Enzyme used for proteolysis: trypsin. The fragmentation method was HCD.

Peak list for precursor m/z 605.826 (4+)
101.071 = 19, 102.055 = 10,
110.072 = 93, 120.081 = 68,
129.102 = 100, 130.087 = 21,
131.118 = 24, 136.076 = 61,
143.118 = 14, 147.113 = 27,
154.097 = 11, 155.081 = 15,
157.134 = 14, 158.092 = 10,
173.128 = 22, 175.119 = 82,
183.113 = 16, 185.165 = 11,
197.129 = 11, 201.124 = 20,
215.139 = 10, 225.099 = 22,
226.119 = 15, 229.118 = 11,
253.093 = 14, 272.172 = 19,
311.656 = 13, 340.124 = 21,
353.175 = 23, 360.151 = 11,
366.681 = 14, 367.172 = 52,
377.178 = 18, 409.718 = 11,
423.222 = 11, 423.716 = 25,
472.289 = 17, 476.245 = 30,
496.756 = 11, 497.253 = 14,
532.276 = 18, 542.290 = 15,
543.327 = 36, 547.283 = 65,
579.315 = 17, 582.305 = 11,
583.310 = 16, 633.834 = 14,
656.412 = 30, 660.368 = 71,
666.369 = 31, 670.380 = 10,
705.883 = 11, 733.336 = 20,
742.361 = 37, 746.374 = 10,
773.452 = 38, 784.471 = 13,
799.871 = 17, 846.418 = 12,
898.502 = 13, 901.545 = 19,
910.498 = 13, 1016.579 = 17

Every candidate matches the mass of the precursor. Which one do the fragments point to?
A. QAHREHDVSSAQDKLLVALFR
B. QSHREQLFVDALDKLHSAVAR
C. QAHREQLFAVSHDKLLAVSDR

C; QAHREQLFAVSHDKLLAVSDR.

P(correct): 99%
Labelled peaks:
* 101.071 = a1
* 102.055 = imm(E)
* 110.072 = imm(H)
* 120.081 = imm(F)
* 158.092 = y1-NH3
* 175.119 = y1
* 225.099 = int SH
* 253.093 = int HD
* 311.656 = b5^2
* 340.124 = int SHD
* 360.151 = y3-NH3
* 366.681 = b6-H2O^2
* 367.172 = b6-NH3^2
* 377.178 = y3
* 423.222 = b11^3
* 423.716 = b7-NH3^2
* 476.245 = y4
* 496.756 = b8-H2O^2
* 497.253 = b8-NH3^2
* 532.276 = b9-H2O^2
* 547.283 = y5
* 582.305 = b10-NH3^2
* 660.368 = y6
* 705.883 = y13^2
* 733.336 = b6-NH3
* 773.452 = y7
* 846.418 = b7-NH3
* 901.545 = y8
* 1016.579 = y9